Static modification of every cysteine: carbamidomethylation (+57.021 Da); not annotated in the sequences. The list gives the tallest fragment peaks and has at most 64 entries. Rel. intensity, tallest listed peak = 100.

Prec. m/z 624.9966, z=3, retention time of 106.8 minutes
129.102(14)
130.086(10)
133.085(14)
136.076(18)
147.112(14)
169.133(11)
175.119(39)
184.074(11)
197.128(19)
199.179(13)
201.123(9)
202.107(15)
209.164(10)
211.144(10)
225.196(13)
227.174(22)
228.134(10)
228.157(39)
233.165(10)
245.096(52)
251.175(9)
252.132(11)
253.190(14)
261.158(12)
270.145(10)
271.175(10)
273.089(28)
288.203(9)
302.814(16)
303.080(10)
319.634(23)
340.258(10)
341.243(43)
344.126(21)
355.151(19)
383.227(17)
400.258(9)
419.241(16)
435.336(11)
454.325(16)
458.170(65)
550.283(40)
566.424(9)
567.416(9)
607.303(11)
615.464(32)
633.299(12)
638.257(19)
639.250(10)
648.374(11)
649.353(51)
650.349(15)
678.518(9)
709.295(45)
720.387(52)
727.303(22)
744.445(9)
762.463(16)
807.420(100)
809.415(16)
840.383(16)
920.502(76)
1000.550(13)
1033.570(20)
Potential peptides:
#1 [+26.0157]-DMANPTALLLSAVMMLR, 85%
Mods: an acetaldehyde adduct on the N-terminus
Monoisotopic mass: 1871.9671 Da
Precursor mass error: +0.4 ppm
Explained intensity: 58%
Bond coverage: 13 of 16
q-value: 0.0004
Protein: Isocitrate dehydrogenase [NAD] subunit alpha, mitochondrial (Idh3a, Q9D6R2)
Protein positions: 300-316
Fragment matches:
129.102(14) [?]
130.086(10) [?]
133.085(14) [?]
136.076(18) [?]
147.112(14) [?]
169.133(11) [?]
175.119(39) [y1]
184.074(11) [?]
197.128(19) [?]
199.179(13) [int LL-CO]
201.123(9) [int LS]
202.107(15) [?]
209.164(10) [?]
211.144(10) [?]
225.196(13) [?]
227.174(22) [int LL]
228.134(10) [?]
228.157(39) [?]
233.165(10) [?]
245.096(52) [a2]
251.175(9) [?]
252.132(11) [int PTA-H2O]
253.190(14) [?]
261.158(12) [?]
270.145(10) [int PTA]
271.175(10) [y2-NH3]
273.089(28) [b2]
288.203(9) [y2]
302.814(16) [?]
303.080(10) [?]
319.634(23) [?]
340.258(10) [int LLL]
341.243(43) [?]
344.126(21) [b3]
355.151(19) [?]
383.227(17) [int PTAL]
400.258(9) [?]
419.241(16) [y3]
435.336(11) [?]
454.325(16) [?]
458.170(65) [b4]
550.283(40) [y4]
566.424(9) [?]
567.416(9) [?]
607.303(11) [?]
615.464(32) [?]
633.299(12) [?]
638.257(19) [b6-H2O]
639.250(10) [b6-NH3]
648.374(11) [?]
649.353(51) [y5]
650.349(15) [?]
678.518(9) [?]
709.295(45) [b7-H2O]
720.387(52) [y6]
727.303(22) [b7]
744.445(9) [?]
762.463(16) [?]
807.420(100) [y7]
809.415(16) [?]
840.383(16) [b8]
920.502(76) [y8]
1000.550(13) [?]
1033.570(20) [y9]

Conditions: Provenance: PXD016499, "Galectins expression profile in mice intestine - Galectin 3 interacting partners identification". Source organism: Mus musculus. Sample conditions: strain: C57BL/6; material: jejunum enterocytes. Enzymatic digestion was performed using trypsin. The experiment used HCD for fragmentation.